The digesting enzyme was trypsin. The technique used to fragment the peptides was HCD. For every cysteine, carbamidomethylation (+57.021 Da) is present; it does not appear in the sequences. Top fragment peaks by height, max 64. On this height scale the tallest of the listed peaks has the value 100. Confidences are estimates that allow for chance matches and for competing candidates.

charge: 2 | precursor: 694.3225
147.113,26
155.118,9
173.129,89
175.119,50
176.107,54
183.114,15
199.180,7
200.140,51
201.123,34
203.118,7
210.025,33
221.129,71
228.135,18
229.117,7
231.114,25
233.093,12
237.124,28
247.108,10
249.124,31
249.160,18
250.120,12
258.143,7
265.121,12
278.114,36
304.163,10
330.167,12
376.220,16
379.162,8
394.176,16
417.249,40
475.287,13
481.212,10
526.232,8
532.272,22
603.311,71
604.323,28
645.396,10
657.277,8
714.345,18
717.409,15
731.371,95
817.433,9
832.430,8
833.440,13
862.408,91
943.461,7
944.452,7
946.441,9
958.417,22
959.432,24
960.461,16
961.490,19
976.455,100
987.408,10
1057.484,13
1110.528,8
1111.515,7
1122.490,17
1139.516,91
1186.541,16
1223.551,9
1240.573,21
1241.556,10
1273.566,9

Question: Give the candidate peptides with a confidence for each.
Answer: FTYNMQADLER
Probability correct: 99%

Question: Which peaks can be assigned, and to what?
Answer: [(976.455, "y8"), (731.371, "y6"), (1139.516, "y9"), (862.408, "y7"), (221.129, "a2"), (603.311, "y5"), (175.119, "y1"), (417.249, "y3"), (278.114, "internal YN"), (201.123, "internal DL-CO"), (249.124, "b2"), (237.124, "internal TY-CO"), (231.114, "b2-H2O"), (959.432, "y8-NH3"), (532.272, "y4"), (1240.573, "y10"), (714.345, "y6-NH3"), (1122.490, "y9-NH3"), (394.176, "b3-H2O"), (265.121, "internal TY"), (250.120, "internal YN-CO"), (247.108, "internal TY-H2O"), (304.163, "y2"), (1223.551, "y10-NH3"), (526.232, "b4"), (657.277, "b5"), (379.162, "internal TYN"), (229.117, "internal DL")]

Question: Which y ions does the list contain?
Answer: y1, y2, y3, y4, y5, y6, y7, y8, y9 and y10.